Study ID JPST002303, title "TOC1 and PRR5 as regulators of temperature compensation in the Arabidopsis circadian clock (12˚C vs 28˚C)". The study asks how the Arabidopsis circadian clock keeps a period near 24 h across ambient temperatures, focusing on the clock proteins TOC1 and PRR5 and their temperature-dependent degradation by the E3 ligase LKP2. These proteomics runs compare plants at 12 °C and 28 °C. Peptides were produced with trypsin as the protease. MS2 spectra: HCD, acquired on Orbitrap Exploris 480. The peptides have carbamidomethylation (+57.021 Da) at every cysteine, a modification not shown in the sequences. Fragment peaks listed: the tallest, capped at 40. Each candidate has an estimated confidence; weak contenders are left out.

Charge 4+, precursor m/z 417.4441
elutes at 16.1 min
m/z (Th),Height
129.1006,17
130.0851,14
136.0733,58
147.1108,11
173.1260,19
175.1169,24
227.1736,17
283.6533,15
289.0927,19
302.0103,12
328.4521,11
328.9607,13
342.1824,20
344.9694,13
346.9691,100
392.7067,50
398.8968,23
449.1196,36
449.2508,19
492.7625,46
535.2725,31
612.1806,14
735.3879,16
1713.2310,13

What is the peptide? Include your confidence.
1) CQCYASLTTHGGRR: 0.99

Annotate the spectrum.
130.0851: y3+++; 136.0733: imm. Y; 175.1169: y1; 289.0927: b2; 342.1824: y6++; 392.7067: y7++; 449.1196: b3; 449.2508: y8++; 492.7625: y9++; 612.1806: b4

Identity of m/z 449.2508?
At m/z 449.2508 the ion is y8++, which denotes the last 8 residues (LTTHGGRR), charge 2+.

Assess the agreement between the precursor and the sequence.
Taking 417.4439 as the calculated m/z, the error equals +0.5 ppm.

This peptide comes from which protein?
Gibberellin-regulated protein 1 (GASA1, P46689), residues 82 to 95; number of other genes with the same peptide: 3.

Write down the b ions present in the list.
b2, b3 and b4.